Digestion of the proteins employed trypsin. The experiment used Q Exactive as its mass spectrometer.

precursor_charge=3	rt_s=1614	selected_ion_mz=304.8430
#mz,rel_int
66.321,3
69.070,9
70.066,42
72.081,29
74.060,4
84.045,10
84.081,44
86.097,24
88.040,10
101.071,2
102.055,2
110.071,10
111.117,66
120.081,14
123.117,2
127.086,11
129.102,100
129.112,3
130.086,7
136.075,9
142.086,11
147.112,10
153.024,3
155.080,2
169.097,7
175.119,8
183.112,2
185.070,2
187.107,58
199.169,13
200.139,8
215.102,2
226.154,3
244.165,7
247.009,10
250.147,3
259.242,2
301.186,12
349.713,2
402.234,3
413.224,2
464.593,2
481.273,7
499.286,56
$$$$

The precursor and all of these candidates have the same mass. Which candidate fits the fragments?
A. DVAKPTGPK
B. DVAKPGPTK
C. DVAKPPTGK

Best fit: A

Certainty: 99%
Identified fragments: y1+ 147.112, y1++ 74.060, y2+ 244.165, y3+ 301.186, y4+ 402.234, y5+ 499.286, y5++ 250.147, y7++ 349.713, b2+ 215.102, y1-H2O+ 129.102, y1-NH3+ 130.086, y2-H2O+ 226.154, y5-H2O+ 481.273, a1+ 88.040, a2+ 187.107, immonium P 70.066, immonium V 72.081, immonium K-NH3 84.081